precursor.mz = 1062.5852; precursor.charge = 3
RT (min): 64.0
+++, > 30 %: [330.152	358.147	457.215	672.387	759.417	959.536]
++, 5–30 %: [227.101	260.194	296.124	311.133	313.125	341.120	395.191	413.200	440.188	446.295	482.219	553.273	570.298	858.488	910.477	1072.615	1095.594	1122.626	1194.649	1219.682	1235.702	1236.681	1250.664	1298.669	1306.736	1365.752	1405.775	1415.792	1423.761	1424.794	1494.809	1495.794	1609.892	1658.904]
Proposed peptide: (+57.02)-NWVLVEKARVYYIAGFFLTVSPESVLK
Posterior probability: 0.55
Precursor neutral mass: 3184.734 Da
Identified fragments: 227.10 int. PE, 260.19 y2, 330.15 a2, 341.12 b2-NH3, 358.15 b2, 413.20 int. VSPE, 440.19 b3-NH3, 446.30 y4, 457.22 b3, 553.27 b4-NH3, 570.30 b4, 672.39 y6, 759.42 y7, 858.49 y8, 910.48 b15++, 959.54 y9, 1072.62 y10, 1194.65 y21++, 1219.68 y11, 1250.66 y22-NH3++, 1405.78 y13-H2O, 1423.76 y13, 1494.81 y14

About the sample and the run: Runs compare knockout and wild-type samples across two acquisition batches. The later batch pairs liver and lung samples from individual knockout and wild-type animals; the earlier batch splits samples into H and L groups. The proteins underwent trypsin digestion. These are HCD spectra.